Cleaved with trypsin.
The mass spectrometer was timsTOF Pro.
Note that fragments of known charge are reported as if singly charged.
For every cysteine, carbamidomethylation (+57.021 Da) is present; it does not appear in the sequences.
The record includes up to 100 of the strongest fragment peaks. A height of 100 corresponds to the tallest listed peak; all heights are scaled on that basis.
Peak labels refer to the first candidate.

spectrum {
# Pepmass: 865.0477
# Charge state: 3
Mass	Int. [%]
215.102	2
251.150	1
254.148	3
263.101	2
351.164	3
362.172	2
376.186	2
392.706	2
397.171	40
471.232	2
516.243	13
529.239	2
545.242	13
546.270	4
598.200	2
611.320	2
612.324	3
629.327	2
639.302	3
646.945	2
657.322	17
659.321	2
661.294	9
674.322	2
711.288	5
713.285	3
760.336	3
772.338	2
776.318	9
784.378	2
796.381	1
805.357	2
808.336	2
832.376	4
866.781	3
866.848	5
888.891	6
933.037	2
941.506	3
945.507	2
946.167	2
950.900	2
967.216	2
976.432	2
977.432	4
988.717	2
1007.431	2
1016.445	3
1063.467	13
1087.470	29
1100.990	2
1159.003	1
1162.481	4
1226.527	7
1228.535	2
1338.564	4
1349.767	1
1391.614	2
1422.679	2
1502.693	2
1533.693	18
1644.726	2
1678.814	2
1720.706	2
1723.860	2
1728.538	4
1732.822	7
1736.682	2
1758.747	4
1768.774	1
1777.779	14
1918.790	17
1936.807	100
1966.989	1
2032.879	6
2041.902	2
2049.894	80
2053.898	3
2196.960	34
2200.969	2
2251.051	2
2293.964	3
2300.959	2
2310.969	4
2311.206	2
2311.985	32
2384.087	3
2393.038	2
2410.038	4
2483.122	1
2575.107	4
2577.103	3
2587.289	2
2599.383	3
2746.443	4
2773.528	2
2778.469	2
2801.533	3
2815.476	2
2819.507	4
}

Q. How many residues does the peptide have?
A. Its length is 22 residues.

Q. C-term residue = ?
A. K, that is, lysine.

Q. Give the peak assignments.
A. 546.270 (y4), 661.294 (y5), 776.318 (y6), 976.432 (y8), 1063.467 (y9), 1226.527 (y10), 1533.693 (y13), 888.891 (y15++), 1936.807 (y16), 2049.894 (y17), 2196.960 (y18), 2311.985 (y19), 397.171 (b4), 657.322 (b6), 529.239 (y4-NH3), 1644.726 (y14-H2O), 1918.790 (y16-H2O), 2032.879 (y17-NH3), 1016.445 (y17-H2O++), 2293.964 (y19-H2O), 2393.038 (y20-H2O), 254.148 (a3), 629.327 (a6), 215.102 (internal VD), 251.150 (internal HI), 263.101 (internal DF), 362.172 (internal VDF), 376.186 (internal DFL), 471.232 (internal GHIY)

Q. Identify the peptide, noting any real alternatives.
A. (pyro)-QAVDFLCNEGHIYSTVDDDHFK
Confidence: confident, 99%

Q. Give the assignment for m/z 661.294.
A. m/z 661.294 is identified as y5, representing the last 5 residues (DDHFK), charge 1+.

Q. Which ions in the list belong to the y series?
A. y4, y5, y6, y8, y9, y10, y13, y15, y16, y17, y18 and y19.